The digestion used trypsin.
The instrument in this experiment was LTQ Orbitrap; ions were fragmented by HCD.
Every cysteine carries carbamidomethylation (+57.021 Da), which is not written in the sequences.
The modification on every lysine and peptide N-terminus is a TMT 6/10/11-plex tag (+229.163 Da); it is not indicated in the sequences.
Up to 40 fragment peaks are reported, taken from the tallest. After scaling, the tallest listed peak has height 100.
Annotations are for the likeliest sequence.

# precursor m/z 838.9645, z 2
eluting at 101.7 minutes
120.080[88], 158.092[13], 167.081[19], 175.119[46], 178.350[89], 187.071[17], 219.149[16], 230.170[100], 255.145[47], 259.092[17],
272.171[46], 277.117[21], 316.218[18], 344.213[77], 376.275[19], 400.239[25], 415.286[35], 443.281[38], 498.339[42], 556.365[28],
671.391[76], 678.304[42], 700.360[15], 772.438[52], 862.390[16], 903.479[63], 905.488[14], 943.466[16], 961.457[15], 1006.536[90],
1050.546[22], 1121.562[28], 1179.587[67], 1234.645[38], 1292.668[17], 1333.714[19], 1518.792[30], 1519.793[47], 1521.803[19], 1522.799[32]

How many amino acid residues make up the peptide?
12 residues long.

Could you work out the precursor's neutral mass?
By the relation M = (m/z − 1.00728) × 2, M is 1675.914 Da.

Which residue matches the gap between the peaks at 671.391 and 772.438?
The interval measures 101.047 and matches threonine (T), residue mass 101.048.

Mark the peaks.
175.119 y1, 272.171 y2, 498.339 y4, 905.488 y7, 1006.536 y8, 1121.562 y9, 1234.645 y10, 1333.714 y11, 344.213 b1, 443.281 b2, 556.365 b3, 671.391 b4, 772.438 b5, 903.479 b6, 1050.546 b7, 1179.587 b8, 1292.668 b9, 158.092 y1-NH3, 255.145 y2-NH3, 316.218 a1, 415.286 a2, 277.117 int. FE, 120.080 imm F, 230.170 cleaved tag

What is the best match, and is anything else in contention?
NVLDTMFELLPR
Probability correct: 0.99
Runners-up: none

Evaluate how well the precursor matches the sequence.
Expected m/z 838.9658; deviation -1.5 ppm.

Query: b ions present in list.
b1, b2, b3, b4, b5, b6, b7, b8 and b9.